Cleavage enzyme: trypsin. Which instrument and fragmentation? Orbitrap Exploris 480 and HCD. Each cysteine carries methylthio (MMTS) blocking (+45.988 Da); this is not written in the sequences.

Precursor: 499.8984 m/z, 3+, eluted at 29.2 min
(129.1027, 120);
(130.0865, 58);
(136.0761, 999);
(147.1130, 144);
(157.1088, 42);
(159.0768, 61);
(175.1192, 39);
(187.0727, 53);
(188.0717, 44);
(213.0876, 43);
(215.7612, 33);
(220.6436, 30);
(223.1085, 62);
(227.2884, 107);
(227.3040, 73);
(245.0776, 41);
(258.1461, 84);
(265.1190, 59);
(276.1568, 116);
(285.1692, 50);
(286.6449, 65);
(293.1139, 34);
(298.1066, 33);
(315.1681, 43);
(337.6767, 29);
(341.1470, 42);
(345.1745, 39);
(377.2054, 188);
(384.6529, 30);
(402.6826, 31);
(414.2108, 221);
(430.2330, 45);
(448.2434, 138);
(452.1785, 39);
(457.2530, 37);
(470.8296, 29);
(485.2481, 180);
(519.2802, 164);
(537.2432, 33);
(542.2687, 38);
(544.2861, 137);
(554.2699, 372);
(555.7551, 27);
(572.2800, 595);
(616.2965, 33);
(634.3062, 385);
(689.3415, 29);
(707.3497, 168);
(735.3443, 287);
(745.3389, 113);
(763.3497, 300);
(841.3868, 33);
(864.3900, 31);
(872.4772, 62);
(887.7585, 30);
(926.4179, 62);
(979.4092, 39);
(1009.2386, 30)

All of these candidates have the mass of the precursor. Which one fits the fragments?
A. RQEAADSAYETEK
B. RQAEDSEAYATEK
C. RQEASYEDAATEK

C
Series b and y, matched ions: 6 for A, 6 for B and 16 for C.

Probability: 0.99
Peak annotations: y1 (147.1130), y2 (276.1568), y3 (377.2054), y4 (448.2434), y5 (519.2802), y6 (634.3062), y7 (763.3497), y8 (926.4179), b2 (285.1692), b3 (414.2108), b4 (485.2481), b5 (572.2800), b5++ (286.6449), b6 (735.3443), b7 (864.3900), b8 (979.4092), y1-H2O (129.1027), y1-NH3 (130.0865), y2-H2O (258.1461), y4-H2O (430.2330), y6-H2O (616.2965), y7-H2O (745.3389), b5-H2O (554.2699), a4 (457.2530), a5 (544.2861), a6 (707.3497), int AS (159.0768), int DA (187.0727), int ED (245.0776), int YE-CO (265.1190), int YE (293.1139), Y immonium (136.0761)